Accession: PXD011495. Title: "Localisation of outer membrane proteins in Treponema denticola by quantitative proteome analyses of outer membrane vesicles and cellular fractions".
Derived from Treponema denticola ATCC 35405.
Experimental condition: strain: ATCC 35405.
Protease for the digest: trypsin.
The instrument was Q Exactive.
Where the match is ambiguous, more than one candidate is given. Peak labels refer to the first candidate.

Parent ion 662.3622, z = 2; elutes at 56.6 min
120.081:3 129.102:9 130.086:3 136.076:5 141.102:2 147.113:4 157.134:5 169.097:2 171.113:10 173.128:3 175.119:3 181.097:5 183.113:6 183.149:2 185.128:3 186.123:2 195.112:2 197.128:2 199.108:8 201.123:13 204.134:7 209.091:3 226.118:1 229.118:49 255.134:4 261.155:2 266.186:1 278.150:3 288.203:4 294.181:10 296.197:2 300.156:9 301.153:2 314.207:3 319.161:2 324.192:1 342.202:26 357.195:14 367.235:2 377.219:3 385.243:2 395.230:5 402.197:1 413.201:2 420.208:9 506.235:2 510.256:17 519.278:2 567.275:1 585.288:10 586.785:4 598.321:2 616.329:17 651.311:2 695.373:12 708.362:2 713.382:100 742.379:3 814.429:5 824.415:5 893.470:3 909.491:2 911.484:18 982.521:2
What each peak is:
  147.11 y1 +K
  204.13 y2 +G
  319.16 y3 +D
  420.21 y4 +T
  519.28 y5 +V
  616.33 y6 +P
  713.38 y7 +P
  357.20 y7²⁺
  814.43 y8 +T
  911.48 y9 +P
  982.52 y10 +A
  229.12 b2 +ID
  342.20 b3 +L
  129.10 y1-H2O
  130.09 y1-NH3
  186.12 y2-H2O
  301.15 y3-H2O
  402.20 y4-H2O
  598.32 y6-H2O
  300.16 y6-NH3²⁺
  695.37 y7-H2O
  893.47 y9-H2O
  324.19 b3-H2O
  395.23 b4-H2O
  201.12 a2
  314.21 a3
  141.10 int AP-CO
  157.13 int LA-CO
  169.10 int AP
  171.11 int PT-CO
  181.10 int PT-H2O
  185.13 int LA
  195.11 int PP
  197.13 int PV
  199.11 int PT
  294.18 int PPV
  413.20 int PVTD
  510.26 int PPVTD
  567.28 int PPVTDG
Suggested sequence: IDLAPTPPVTDGK
Reliability: almost certain, 99%
Competing matches: none
Formula: C59H98N14O20 | Calculated monoisotopic mass: 1322.7082 Da | Precursor error: +1.3 ppm | Cleavages seen: 11 of 12